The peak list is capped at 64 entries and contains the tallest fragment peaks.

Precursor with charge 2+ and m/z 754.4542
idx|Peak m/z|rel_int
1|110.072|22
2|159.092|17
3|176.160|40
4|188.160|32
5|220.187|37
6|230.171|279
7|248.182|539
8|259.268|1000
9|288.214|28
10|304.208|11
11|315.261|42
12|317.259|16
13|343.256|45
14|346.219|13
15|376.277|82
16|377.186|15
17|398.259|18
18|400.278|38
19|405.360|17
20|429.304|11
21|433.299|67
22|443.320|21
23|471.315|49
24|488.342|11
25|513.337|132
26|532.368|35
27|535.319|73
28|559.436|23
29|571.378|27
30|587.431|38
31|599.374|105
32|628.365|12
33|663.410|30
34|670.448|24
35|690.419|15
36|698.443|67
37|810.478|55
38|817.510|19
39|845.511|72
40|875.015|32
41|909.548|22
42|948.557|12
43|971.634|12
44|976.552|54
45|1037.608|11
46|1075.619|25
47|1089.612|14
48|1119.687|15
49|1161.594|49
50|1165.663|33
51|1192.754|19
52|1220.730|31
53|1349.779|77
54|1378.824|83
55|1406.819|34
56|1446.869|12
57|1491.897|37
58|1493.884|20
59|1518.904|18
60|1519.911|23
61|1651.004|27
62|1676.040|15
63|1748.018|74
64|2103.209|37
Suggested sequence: [+229.1629]-LGAQVFMVGK[+229.1629] - high
Modified residues: a TMT 6/10/11-plex tag on the N-terminus and a TMT 6/10/11-plex tag on K10; Formula: C64[13C]8H120N14[15N]2O16S; Calculated mass: 1506.8998 Da; Matched intensity: 30%; Bonds covered: 9 of 9; Protein match: Ribokinase (rbsK, P36945); Position in protein: 51-60; Taxon: Bacillus subtilis; Observed mass: 1506.894 Da; Order taken from the database: none
Matched peaks:
mz,ion
230.171,cleaved tag
315.261,a1
343.256,b1
376.277,y1
400.278,b2
433.299,y2
443.320,a3
471.315,b3
532.368,y3
571.378,a4
599.374,b4
663.410,y4
670.448,a5
698.443,b5
810.478,y5
845.511,b6
909.548,y6
948.557,a7
976.552,b7
1037.608,y7
1075.619,b8
1165.663,y9

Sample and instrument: The specimen is from Bacillus subtilis PY79. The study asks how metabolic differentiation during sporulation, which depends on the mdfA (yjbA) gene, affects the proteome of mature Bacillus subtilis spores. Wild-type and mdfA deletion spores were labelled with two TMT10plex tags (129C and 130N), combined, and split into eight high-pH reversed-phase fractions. Sample conditions: strain: PY79; material: mature spores; extract: high pH reversed-phase peptide fraction; fraction: 8. The protease here was trypsin. What were the spectra measured on? Orbitrap Fusion.